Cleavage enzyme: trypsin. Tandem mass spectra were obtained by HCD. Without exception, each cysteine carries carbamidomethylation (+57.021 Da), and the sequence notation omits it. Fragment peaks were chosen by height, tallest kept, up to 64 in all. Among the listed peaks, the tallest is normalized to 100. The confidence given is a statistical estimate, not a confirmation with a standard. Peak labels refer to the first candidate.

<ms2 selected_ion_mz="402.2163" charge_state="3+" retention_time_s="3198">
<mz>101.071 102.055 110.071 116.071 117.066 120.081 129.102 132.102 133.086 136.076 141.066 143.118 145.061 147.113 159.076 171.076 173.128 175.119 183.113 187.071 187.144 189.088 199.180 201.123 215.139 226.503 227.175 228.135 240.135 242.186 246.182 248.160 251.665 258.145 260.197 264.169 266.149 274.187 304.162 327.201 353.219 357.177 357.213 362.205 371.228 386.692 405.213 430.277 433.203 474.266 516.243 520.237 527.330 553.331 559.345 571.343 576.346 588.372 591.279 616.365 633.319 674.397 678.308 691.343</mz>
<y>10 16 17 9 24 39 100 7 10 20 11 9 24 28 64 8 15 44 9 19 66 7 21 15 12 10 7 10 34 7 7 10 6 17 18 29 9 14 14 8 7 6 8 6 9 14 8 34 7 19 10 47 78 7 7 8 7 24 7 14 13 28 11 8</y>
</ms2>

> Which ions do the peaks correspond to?
175.119  y1
274.187  y2
430.277  y4
527.330  y5
264.169  y5++
674.397  y6
145.061  b2
678.308  b6
117.066  a2
353.219  int(PGVV)
405.213  int(EKF)
102.055  Imm-E
120.081  Imm-F

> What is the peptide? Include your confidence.
1) SGEEKFPGVVR, very strong

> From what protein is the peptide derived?
Ubiquitin carboxyl-terminal hydrolase CYLD (CYLD, Q9NQC7), residues 137 to 147.

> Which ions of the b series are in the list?
b2 and b6.